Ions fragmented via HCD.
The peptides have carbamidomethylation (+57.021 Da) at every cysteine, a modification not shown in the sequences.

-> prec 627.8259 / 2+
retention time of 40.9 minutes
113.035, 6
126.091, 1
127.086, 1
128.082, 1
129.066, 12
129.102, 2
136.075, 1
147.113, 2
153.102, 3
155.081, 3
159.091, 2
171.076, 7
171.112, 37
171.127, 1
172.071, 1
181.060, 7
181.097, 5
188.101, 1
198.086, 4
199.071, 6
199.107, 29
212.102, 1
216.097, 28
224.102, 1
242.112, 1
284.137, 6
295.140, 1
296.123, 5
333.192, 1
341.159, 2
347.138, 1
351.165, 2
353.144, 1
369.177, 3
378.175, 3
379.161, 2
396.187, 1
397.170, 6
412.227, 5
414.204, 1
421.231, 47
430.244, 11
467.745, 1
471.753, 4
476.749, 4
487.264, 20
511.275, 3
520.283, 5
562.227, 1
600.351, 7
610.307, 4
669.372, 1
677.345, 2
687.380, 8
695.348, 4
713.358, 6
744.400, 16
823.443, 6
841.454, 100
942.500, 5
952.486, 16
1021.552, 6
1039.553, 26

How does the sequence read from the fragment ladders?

Neutral precursor mass: 1253.637 Da, from m/z 627.8259 at charge 2+.

y series | from C-terminus | start H2O + H+ (19.018):
y1 147.113: +128.095 = K
y2 333.192: +186.079 = W
y3 430.244: +97.052 = P
y4 487.264: +57.020 = G
y5 600.351: +113.087 = L/I
y6 687.380: +87.029 = S
y7 744.400: +57.020 = G
y8 841.454: +97.054 = P
y9 942.500: +101.046 = T
y10 1039.553: +97.053 = P
Remainder from the last y ion to MH+: 215.09 = possibly N + T, or Q + S

These singly charged ions give only part of the sequence: [215.09 Da]PTPGSLGPWK. Each L may be isoleucine.

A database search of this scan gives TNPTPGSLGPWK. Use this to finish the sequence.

215.09 = TN (calculated 215.091)
Total: 1253.640 Da calculated, 1253.637 Da from the precursor.

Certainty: 99%
Ions assigned: 147.113 is y1, 333.192 is y2, 430.244 is y3, 487.264 is y4, 600.351 is y5, 687.380 is y6, 744.400 is y7, 841.454 is y8, 421.231 is y8++, 942.500 is y9, 471.753 is y9++, 1039.553 is y10, 520.283 is y10++, 216.097 is b2, 129.102 is y1-H2O, 669.372 is y6-H2O, 823.443 is y8-H2O, 412.227 is y8-H2O++, 1021.552 is y10-H2O, 511.275 is y10-H2O++, 198.086 is b2-H2O, 199.071 is b2-NH3, 295.140 is b3-H2O, 296.123 is b3-NH3, 396.187 is b4-H2O, 397.170 is b4-NH3, 188.101 is a2, 127.086 is int PG-CO, 155.081 is int PG, 171.112 is int LG, 181.097 is int PT-H2O, 199.107 is int PT, 212.102 is int NP, 224.102 is int PGS-H2O, 242.112 is int PGS, 284.137 is int PW, 341.159 is int GPW, 159.091 is imm W